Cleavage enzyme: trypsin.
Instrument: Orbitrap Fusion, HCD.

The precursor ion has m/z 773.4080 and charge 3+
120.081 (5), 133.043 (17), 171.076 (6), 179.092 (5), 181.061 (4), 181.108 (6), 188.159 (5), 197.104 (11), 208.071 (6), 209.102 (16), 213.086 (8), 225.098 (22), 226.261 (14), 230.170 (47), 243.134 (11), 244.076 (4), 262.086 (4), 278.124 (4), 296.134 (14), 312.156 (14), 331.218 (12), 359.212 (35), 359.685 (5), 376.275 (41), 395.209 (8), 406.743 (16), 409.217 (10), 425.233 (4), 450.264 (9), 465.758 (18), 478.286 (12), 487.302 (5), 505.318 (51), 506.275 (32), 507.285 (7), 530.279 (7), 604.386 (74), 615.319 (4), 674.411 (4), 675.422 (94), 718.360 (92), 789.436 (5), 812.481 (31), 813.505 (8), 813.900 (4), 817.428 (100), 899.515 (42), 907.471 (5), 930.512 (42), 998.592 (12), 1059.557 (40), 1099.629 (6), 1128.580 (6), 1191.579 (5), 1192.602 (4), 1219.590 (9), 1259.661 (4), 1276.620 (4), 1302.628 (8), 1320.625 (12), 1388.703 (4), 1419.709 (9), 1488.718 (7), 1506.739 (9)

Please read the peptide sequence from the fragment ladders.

The precursor's neutral mass is 2317.202 Da, given m/z 773.4080 and charge 3+.

Reading the y ions from the C-terminus, with water plus a proton (19.018) as the start:
y1 376.275: +357.257 = K(+229.16)
y2 505.318: +129.043 = E
y3 604.386: +99.068 = V
y4 675.422: +71.036 = A
y5 812.481: +137.059 = H
y6 899.515: +87.034 = S
y8 1099.629: +200.114 = perhaps L/I + S, or T + V (order unknown)
y9 1259.661: +160.032 = C(+57.02)
y10 1388.703: +129.042 = E
Last y ion to MH+: 929.51 = unidentified residues

With a proton (1.007) as the starting point, the b ladder from the N-terminus reads:
b1 359.212: +358.205 = E with the terminal +229.16
b? 718.360: +359.148 = unidentified residues
b? 817.428: +99.068 = V
b? 930.512: +113.084 = L/I
b? 1059.557: +129.045 = E
b? 1219.590: +160.033 = C(+57.02)
b? 1320.625: +101.035 = T
b? 1419.709: +99.084 = V
b? 1506.739: +87.030 = S

Reading, N- to C-terminus: [+229.1629]-E{359.148}VLEC[+57.0215]TVSHAVEK[+229.1629] (unresolved stretches are given as masses). Each L may be isoleucine.

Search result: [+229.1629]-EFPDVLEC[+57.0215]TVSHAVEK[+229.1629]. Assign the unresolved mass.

FPD weighs 359.148, for the gap of 359.148.
Its calculated mass is 2317.203 Da, and the precursor gives 2317.202.

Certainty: secure, 99%
Labelled peaks: [(120.081, "imm(F)"), (133.043, "imm(C(cam))"), (181.108, "HA-CO internal"), (197.104, "SH-CO internal"), (209.102, "HA internal"), (213.086, "PD internal"), (225.098, "SH internal"), (230.170, "tag ion"), (243.134, "LE internal"), (244.076, "C[+57.0215]T-H2O internal"), (262.086, "C[+57.0215]T internal"), (278.124, "SHA-H2O internal"), (296.134, "SHA internal"), (312.156, "PDV internal"), (331.218, "a1+"), (359.212, "b1+"), (376.275, "y1+"), (406.743, "y5++"), (450.264, "y6++"), (478.286, "a2+"), (487.302, "y2-H2O+"), (505.318, "y2+"), (604.386, "y3+"), (675.422, "y4+"), (718.360, "b4+"), (789.436, "a5+"), (812.481, "y5+"), (817.428, "b5+"), (899.515, "y6+"), (930.512, "b6+"), (1059.557, "b7+"), (1099.629, "y8+"), (1219.590, "b8+"), (1259.661, "y9+"), (1302.628, "b9-H2O+"), (1320.625, "b9+"), (1388.703, "y10+"), (1419.709, "b10+"), (1488.718, "b11-H2O+"), (1506.739, "b11+")]